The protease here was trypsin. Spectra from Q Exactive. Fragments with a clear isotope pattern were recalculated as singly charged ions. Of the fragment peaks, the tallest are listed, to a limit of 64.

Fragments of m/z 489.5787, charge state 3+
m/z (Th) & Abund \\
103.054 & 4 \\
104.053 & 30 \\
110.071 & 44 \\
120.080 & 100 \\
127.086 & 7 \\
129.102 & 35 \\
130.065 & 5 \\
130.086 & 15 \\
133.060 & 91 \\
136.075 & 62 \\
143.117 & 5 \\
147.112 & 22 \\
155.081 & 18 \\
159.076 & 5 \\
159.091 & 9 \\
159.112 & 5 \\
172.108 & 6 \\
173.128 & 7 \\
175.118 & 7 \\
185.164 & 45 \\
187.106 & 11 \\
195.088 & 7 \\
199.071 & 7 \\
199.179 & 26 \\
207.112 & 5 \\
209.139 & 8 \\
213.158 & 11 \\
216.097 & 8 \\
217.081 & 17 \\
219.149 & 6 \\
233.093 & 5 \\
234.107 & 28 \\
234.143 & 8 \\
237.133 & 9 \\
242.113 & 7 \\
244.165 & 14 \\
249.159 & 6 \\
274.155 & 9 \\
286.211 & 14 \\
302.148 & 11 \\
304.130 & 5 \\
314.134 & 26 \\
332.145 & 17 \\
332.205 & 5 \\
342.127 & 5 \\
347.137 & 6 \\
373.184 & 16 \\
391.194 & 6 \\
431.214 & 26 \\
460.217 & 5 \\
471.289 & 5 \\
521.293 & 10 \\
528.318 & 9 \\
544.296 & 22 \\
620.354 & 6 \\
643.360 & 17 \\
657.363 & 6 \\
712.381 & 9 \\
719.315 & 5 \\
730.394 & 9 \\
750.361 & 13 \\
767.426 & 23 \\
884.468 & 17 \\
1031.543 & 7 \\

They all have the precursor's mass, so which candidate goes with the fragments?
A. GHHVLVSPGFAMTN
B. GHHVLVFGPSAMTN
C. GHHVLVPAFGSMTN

Answer: A, GHHVLVSPGFAMTN.

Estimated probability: 0.99
Identified fragments:
| m/z | ion |
|---|---|
| 104.053 | immonium M |
| 110.071 | immonium H |
| 120.080 | immonium F |
| 127.086 | internal PG-28 |
| 133.060 | y1 |
| 155.081 | internal PG |
| 159.112 | internal VS-28 |
| 185.164 | internal VL-28 |
| 187.106 | internal VS |
| 195.088 | b2 |
| 209.139 | internal HV-28 |
| 213.158 | internal VL |
| 216.097 | y2-18 |
| 217.081 | y2-17 |
| 233.093 | internal MT |
| 234.107 | y2 |
| 237.133 | internal HV |
| 242.113 | internal SPG |
| 302.148 | internal PGF |
| 304.130 | internal AMT |
| 314.134 | b3-18 |
| 332.145 | b3 |
| 347.137 | y3-18 |
| 373.184 | internal PGFA |
| 431.214 | b4 |
| 544.296 | b5 |
| 643.360 | b6 |
| 712.381 | b7-18 |
| 719.315 | y7-18 |
| 730.394 | b7 |
| 884.468 | b9 |
| 1031.543 | b10 |